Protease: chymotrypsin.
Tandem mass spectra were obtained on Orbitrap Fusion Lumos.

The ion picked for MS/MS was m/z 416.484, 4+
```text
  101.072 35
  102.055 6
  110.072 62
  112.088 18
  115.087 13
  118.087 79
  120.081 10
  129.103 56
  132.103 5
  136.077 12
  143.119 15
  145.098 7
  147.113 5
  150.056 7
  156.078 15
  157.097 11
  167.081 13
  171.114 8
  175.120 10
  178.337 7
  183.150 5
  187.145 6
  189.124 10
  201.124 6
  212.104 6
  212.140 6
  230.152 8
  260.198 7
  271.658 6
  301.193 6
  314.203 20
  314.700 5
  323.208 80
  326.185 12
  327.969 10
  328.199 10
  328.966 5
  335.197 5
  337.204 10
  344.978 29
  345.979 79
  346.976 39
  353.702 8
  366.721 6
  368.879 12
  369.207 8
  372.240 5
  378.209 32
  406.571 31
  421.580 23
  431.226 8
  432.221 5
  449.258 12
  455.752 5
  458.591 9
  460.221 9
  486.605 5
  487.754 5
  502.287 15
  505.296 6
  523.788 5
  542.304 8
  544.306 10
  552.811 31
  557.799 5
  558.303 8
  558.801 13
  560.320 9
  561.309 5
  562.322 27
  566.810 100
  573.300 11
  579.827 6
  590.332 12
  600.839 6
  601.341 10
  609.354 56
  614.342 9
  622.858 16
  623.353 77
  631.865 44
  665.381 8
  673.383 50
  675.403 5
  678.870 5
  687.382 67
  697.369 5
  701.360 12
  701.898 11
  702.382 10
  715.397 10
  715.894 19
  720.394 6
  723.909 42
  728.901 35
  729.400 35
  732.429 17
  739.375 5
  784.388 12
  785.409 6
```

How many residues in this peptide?
Its length is 15 residues.

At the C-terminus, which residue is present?
Valine (V)

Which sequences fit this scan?
SKRSTISSREIQTAV, probability 99%

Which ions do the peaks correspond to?
immonium Q = 101.072, immonium E = 102.055, immonium R-NH3 = 112.088, y1+ = 118.087, y2-H2O+ = 171.114, y2+ = 189.124, b5-H2O++ = 271.658, b6-H2O++ = 328.199, b9+++ = 335.197, b6++ = 337.204, b3+ = 372.240, b10+++ = 378.209, b12+++ = 458.591, SSRE internal = 460.221, b9++ = 502.287, b5-H2O+ = 542.304, b10-NH3++ = 558.303, b5+ = 560.320, b10++ = 566.810, b11-H2O++ = 614.342, b11++ = 623.353, b12-NH3++ = 678.870, b12++ = 687.382, y13-H2O++ = 715.397, y13-NH3++ = 715.894, b13-H2O++ = 728.901, b13-NH3++ = 729.400